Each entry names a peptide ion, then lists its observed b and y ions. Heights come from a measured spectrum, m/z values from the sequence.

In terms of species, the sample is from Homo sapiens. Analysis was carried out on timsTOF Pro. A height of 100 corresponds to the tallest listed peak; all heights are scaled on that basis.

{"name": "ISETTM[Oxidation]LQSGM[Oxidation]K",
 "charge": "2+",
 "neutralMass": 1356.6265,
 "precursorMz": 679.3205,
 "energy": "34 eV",
 "masses": [792.381, 431.214, 679.344, 1028.475, 1244.550, 438.202, 294.148, 826.380, 927.427, 330.166, 566.260, 679.297, 1157.518],
 "heights": [100, 86, 79, 73, 73, 69, 66, 63, 60, 54, 48, 36, 27],
 "annotation": ["b7", "b4", "y6", "y9", "y11", "y4", "y2", "y7", "y8", "b3", "y5", "b6", "y10"]}

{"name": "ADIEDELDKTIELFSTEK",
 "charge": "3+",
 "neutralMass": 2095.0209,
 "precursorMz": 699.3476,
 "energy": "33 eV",
 "masses": [834.422, 853.430, 898.944, 686.828, 362.697, 955.486, 300.155, 1012.999, 483.761, 655.846, 611.304, 786.352, 464.235, 598.332, 901.379, 1195.657, 1372.648, 673.268, 776.909, 1067.562, 966.514, 276.155, 544.225, 724.388, 1130.521, 429.198, 1310.684],
 "heights": [100, 74, 70, 69, 67, 65, 63, 53, 51, 50, 49, 49, 48, 43, 41, 38, 34, 30, 29, 26, 22, 21, 21, 19, 17, 9, 9],
 "annotation": ["y14^2", "y7", "y15^2", "b12^2", "y6^2", "y16^2", "b3", "y17^2", "y8^2", "y11^2", "y5", "b7", "y4", "y10^2", "b8", "y10", "b12", "b6", "y13^2", "y9", "y8", "y2", "b5", "y6", "b10", "b4", "y11"]}

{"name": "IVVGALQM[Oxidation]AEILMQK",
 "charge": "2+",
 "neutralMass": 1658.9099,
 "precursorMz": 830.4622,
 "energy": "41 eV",
 "masses": [519.296, 1107.554, 832.460, 406.212, 1220.638, 553.371, 440.287, 681.429, 1348.696, 761.423, 275.171, 632.380, 1028.545, 899.502, 369.250, 828.465, 979.495, 1141.629],
 "heights": [100, 53, 47, 47, 44, 43, 39, 38, 37, 37, 34, 31, 29, 24, 20, 18, 17, 8],
 "annotation": ["y4", "y9", "y7", "y3", "y10", "b6", "b5", "b7", "y12", "y6", "y2", "y5", "b10", "b9", "b4", "b8", "y8", "b11"]}

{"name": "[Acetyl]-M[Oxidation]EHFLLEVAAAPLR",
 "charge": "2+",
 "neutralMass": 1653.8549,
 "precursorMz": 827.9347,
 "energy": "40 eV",
 "masses": [603.223, 456.155, 716.307, 939.562, 527.330, 826.478, 456.293, 697.436, 598.367, 1052.646, 385.256, 829.391, 1336.774, 1128.539, 958.434, 1270.614, 1199.715, 319.096, 1480.750, 1199.577, 1057.502, 1465.816],
 "heights": [100, 77, 67, 58, 52, 42, 37, 37, 36, 35, 34, 26, 26, 23, 20, 19, 18, 16, 15, 14, 12, 4],
 "annotation": ["b4", "b3", "b5", "y9", "y5", "y8", "y4", "y7", "y6", "y10", "y3", "b6", "y12", "b9", "b7", "b11", "y11", "b2", "b13", "b10", "b8", "y13"]}

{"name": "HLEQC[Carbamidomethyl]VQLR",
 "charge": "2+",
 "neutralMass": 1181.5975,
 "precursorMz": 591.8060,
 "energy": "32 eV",
 "masses": [380.193, 932.462, 803.419, 416.262, 515.330, 251.150, 288.203, 675.361, 1045.546, 668.282, 895.409],
 "heights": [100, 99, 94, 93, 93, 85, 75, 70, 33, 28, 14],
 "annotation": ["b3", "y7", "y6", "y3", "y4", "b2", "y2", "y5", "y8", "b5", "b7"]}

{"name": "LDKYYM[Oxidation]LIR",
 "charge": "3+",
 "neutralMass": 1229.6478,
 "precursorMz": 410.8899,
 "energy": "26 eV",
 "masses": [711.386, 401.287, 683.340, 288.203, 874.449, 548.323],
 "heights": [100, 86, 61, 44, 39, 25],
 "annotation": ["y5", "y3", "b5", "y2", "y6", "y4"]}

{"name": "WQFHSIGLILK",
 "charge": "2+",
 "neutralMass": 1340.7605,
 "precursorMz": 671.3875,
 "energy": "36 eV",
 "masses": [743.503, 260.197, 880.561, 373.281, 543.386, 969.494, 315.145, 1082.578, 856.410, 599.273, 1027.630, 1155.688, 656.471, 147.113, 1195.662, 686.305, 799.389, 462.214],
 "heights": [100, 95, 92, 86, 81, 76, 60, 50, 50, 49, 43, 39, 38, 35, 27, 24, 23, 21],
 "annotation": ["y7", "y2", "y8", "y3", "y5", "b8", "b2", "b9", "b7", "b4", "y9", "y10", "y6", "y1", "b10", "b5", "b6", "b3"]}

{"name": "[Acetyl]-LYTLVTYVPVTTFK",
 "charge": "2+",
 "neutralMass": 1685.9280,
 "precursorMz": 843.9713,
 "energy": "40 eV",
 "masses": [420.213, 533.297, 319.165, 692.398, 1055.577, 632.365, 395.229, 294.181, 791.466, 1154.646, 496.277, 954.529, 1368.777, 896.476, 733.413, 1267.730, 595.345, 995.545],
 "heights": [100, 83, 69, 59, 59, 57, 35, 30, 26, 25, 22, 17, 11, 11, 10, 10, 9, 9],
 "annotation": ["b3", "b4", "b2", "y6", "y9", "b5", "y3", "y2", "y7", "y10", "y4", "y8", "y12", "b7", "b6", "y11", "y5", "b8"]}

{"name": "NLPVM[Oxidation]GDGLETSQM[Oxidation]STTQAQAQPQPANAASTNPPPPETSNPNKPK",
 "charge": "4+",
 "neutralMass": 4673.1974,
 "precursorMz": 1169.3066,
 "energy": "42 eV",
 "masses": [556.291, 701.870, 1177.590, 913.445, 1143.535, 923.968, 424.255, 1491.239, 784.431, 1241.620, 1129.064, 628.312, 1376.686, 1341.167, 443.243, 1042.487, 571.291, 1277.138, 1505.661, 743.339, 583.356, 1065.035],
 "heights": [100, 86, 79, 67, 65, 64, 62, 58, 57, 57, 49, 48, 41, 38, 34, 33, 26, 26, 25, 23, 12, 11],
 "annotation": ["y10^2", "y13^2", "y23^2", "b9", "b11", "y18^2", "b4", "y29^2", "y7", "y24^2", "y22^2", "b6", "y27^2", "y26^2", "y8^2", "b10", "b5", "y25^2", "b14", "b7", "y5", "y21^2"]}

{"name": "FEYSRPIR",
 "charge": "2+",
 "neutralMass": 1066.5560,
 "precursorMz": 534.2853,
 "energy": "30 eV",
 "masses": [791.452, 385.256, 277.118, 780.367, 683.315, 920.495, 628.389, 541.357, 893.452, 440.182, 288.203],
 "heights": [100, 96, 79, 57, 52, 51, 42, 37, 37, 22, 21],
 "annotation": ["y6", "y3", "b2", "b6", "b5", "y7", "y5", "y4", "b7", "b3", "y2"]}

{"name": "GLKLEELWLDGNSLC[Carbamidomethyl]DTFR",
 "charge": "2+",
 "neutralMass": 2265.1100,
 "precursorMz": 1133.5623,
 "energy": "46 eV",
 "masses": [1297.584, 541.334, 783.461, 1082.625, 1069.473, 670.377, 1197.651],
 "heights": [100, 79, 63, 63, 29, 28, 15],
 "annotation": ["y11", "b5", "b7", "b9", "y9", "b6", "b10"]}

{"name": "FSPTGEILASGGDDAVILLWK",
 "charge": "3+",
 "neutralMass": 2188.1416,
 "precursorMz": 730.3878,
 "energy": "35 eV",
 "masses": [446.276, 672.444, 771.513, 1072.604, 732.356, 1232.579, 433.208, 1003.509, 559.360, 916.477, 332.160, 845.440, 490.230, 637.343, 619.272, 957.577, 333.192, 842.550],
 "heights": [100, 92, 84, 78, 77, 73, 72, 66, 61, 58, 55, 48, 46, 46, 41, 35, 13, 12],
 "annotation": ["y3", "y5", "y6", "y9", "b7", "b13", "b4", "b10", "y4", "b9", "b3", "b8", "b5", "y12^2", "b6", "y8", "y2", "y7"]}

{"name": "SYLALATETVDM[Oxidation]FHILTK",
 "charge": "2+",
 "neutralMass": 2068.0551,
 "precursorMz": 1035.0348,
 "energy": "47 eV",
 "masses": [364.187, 435.224, 611.388, 548.308, 619.345, 1349.677, 758.456, 1220.634, 849.435, 1020.518, 1450.725],
 "heights": [100, 95, 57, 55, 54, 50, 49, 46, 39, 21, 15],
 "annotation": ["b3", "b4", "y5", "b5", "b6", "y11", "y6", "y10", "b8", "y8", "y12"]}